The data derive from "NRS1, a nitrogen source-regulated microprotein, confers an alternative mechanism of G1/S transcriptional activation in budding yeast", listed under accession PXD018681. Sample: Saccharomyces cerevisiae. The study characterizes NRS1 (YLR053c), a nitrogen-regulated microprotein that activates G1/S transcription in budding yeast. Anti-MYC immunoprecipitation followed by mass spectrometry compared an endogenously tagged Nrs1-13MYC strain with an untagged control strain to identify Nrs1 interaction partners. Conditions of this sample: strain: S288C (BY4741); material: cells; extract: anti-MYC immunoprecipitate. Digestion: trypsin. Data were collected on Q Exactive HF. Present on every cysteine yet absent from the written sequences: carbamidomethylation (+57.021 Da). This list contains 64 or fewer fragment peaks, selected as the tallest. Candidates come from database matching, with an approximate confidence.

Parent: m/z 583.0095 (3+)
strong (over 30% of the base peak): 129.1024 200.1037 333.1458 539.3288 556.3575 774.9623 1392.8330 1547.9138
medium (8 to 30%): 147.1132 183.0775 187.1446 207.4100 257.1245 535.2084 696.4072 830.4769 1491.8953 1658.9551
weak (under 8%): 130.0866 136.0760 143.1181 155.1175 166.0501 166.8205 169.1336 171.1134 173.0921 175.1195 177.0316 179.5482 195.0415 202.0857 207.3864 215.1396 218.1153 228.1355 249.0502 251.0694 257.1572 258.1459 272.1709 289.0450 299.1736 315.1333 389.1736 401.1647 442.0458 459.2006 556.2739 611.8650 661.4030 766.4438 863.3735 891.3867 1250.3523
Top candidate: AQGVAVQLKRQPAQPR
Confidence: 90%
Alternatives: n/a
PTMs: none
Chemical formula: C75H131N27O21
Precursor mass error: +3.1 ppm
Annotation:
- 175.1195: y1
- 183.0775: b2-NH3
- 200.1037: b2
- 228.1355: internal-GVA
- 257.1245: b3
- 272.1709: y2
- 299.1736: internal-AVQ
- 696.4072: y12^2+
- 1547.9138: y14
- 1658.9551: y15-NH3